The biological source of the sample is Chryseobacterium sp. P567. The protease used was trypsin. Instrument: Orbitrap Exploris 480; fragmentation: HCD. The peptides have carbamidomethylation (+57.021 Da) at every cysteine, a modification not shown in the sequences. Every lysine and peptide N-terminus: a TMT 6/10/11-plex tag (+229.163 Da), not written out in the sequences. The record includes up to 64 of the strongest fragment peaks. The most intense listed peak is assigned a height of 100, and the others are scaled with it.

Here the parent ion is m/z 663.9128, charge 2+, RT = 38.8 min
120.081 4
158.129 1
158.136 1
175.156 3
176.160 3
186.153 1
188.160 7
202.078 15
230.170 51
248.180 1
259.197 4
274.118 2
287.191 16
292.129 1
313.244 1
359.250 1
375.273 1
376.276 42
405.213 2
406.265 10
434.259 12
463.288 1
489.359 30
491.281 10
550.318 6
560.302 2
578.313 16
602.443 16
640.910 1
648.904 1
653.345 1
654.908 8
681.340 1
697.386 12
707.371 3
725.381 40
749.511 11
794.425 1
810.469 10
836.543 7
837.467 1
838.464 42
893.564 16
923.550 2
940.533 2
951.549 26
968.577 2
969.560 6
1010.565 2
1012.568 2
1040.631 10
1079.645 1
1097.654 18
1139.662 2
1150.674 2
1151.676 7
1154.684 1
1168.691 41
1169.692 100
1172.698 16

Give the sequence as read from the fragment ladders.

The precursor, m/z 663.9128 with charge state 2+, has neutral mass 1325.811 Da.

y ions read from the C-terminal end; the starting point is water plus a proton (19.018):
y1 376.276: +357.258 = K(+229.16)
y2 489.359: +113.083 = L/I
y3 602.443: +113.084 = L/I
y4 749.511: +147.068 = F
y5 836.543: +87.032 = S
y6 893.564: +57.021 = G
y7 1040.631: +147.067 = F
Step from the last y ion to MH+: 286.19 = G with the terminal +229.16

From the N-terminus, the b series, with one proton (1.007) as its origin:
b1 287.191: +286.184 = G with the terminal +229.16
b2 434.259: +147.068 = F
b3 491.281: +57.022 = G
b4 578.313: +87.032 = S
b5 725.381: +147.068 = F
b6 838.464: +113.083 = L/I
b7 951.549: +113.085 = L/I
From the final b ion to the full peptide (MH+, water subtracted): 357.26 = K(+229.16)

For the matched peptide, GFGSFIIK, the calculated mass is 1325.811 Da. The ladders do not distinguish L from I.

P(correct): 99%
Ion assignments: 120.081: imm F | 230.170: cleaved tag | 259.197: a(1) | 274.118: int FGS-H2O | 287.191: b(1) | 292.129: int FGS | 359.250: y(1)-NH3 | 376.276: y(1) | 405.213: int GSFI | 406.265: a(2) | 434.259: b(2) | 463.288: a(3) | 489.359: y(2) | 491.281: b(3) | 550.318: a(4) | 560.302: b(4)-H2O | 578.313: b(4) | 602.443: y(3) | 654.908: p-H2O^2+ | 697.386: a(5) | 707.371: b(5)-H2O | 725.381: b(5) | 749.511: y(4) | 810.469: a(6) | 836.543: y(5) | 838.464: b(6) | 893.564: y(6) | 923.550: a(7) | 951.549: b(7) | 1040.631: y(7)